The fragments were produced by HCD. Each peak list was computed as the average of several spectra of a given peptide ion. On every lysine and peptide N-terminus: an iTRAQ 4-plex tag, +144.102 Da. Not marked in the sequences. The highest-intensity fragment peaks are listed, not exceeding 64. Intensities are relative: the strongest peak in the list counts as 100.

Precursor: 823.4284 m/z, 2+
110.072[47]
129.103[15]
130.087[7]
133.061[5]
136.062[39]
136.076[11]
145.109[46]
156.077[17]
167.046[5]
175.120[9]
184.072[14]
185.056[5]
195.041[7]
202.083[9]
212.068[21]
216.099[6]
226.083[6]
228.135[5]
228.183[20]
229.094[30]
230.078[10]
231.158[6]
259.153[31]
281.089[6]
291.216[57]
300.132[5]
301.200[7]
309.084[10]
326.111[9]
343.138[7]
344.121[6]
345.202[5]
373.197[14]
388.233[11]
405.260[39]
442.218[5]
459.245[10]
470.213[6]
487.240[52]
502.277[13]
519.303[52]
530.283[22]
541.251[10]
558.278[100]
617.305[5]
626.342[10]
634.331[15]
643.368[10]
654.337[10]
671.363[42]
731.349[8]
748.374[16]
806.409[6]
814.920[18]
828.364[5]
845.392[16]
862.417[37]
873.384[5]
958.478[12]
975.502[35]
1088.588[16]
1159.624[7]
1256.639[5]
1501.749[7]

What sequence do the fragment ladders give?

In neutral form, the 2+ precursor at m/z 823.4284 has a mass of 1644.842 Da.

y ladder from the C-terminus, baseline water + proton = 19.018:
y1 291.216: +272.198 = K(+144.10)
y2 405.260: +114.044 = N
y3 519.303: +114.043 = N
y4 634.331: +115.028 = D
y5 748.374: +114.043 = N
y6 862.417: +114.043 = N
y7 975.502: +113.085 = L/I
y8 1088.588: +113.086 = L/I
y9 1159.624: +71.036 = A
What remains between the final y ion and the whole peptide (MH+)? 486.23 = a stretch of undetermined residues

With a proton (1.007) as the starting point, the b ladder from the N-terminus reads:
b1 259.153: +258.146 = N with the terminal +144.10
b2 373.197: +114.044 = N
b3 487.240: +114.043 = N
b4 558.278: +71.038 = A
b5 671.363: +113.085 = L/I

Spectrum assigned to NNNAIINNDNNK (calc. 1644.842 Da). The steps do not tell L from I, so the letters chosen there are not shown by the ladders.

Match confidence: firm
What each peak is:
b4: 558.278
y1: 291.216
y3: 519.303
b3: 487.240
whole tag: 145.109
b5: 671.363
y2: 405.260
y6: 862.417
y7: 975.502
b1: 259.153
internal NN: 229.094
a4: 530.283
prec-NH3 2+: 814.920
y8: 1088.588
y6-NH3: 845.392
y5: 748.374
y4: 634.331
b2: 373.197
y3-NH3: 502.277
y7-NH3: 958.478
y2-NH3: 388.233
a3: 459.245
a5: 643.368
b4-NH3: 541.251
internal ND: 230.078
b5-NH3: 654.337
internal ND-CO: 202.083
y5-NH3: 731.349
y9: 1159.624
a1: 231.158
internal NND: 344.121
b3-NH3: 470.213
internal IN: 228.135
internal NNA: 300.132
y4-NH3: 617.305
a2: 345.202
y10-NH3: 1256.639